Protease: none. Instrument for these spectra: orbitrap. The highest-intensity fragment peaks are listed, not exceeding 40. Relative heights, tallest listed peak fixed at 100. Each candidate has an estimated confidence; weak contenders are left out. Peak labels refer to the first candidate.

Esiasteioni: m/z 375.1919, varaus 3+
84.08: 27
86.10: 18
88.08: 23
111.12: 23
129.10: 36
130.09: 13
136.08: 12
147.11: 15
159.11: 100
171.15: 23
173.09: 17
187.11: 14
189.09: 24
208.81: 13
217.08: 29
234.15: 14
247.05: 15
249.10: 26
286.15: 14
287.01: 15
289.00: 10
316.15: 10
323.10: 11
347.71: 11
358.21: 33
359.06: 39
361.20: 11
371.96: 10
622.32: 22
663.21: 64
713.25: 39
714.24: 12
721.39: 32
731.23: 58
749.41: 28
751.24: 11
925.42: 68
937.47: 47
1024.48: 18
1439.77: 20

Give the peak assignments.
imm(K-NH3) (84.08), y1-H2O (129.10), y1-NH3 (130.09), y1 (147.11), a2 (159.11), y3-H2O 2+ (173.09), b2 (187.11), y2 (234.15), VSE internal (316.15), y6 2+ (361.20), y5 (622.32), y6 (721.39), y8 (937.47)

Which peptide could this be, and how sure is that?
SVSEVMKESK [0.90]

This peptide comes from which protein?
MICOS complex subunit MIC60 (IMMT, Q16891), residues 113 to 122.

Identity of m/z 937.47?
For m/z 937.47, the assignment is y8: the last 8 residues (SEVMKESK), charge 1+.

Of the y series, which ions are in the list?
y1, y2, y5, y6 and y8.

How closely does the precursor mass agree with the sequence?
Theoretical m/z = 375.1936, thus error = -4.6 ppm.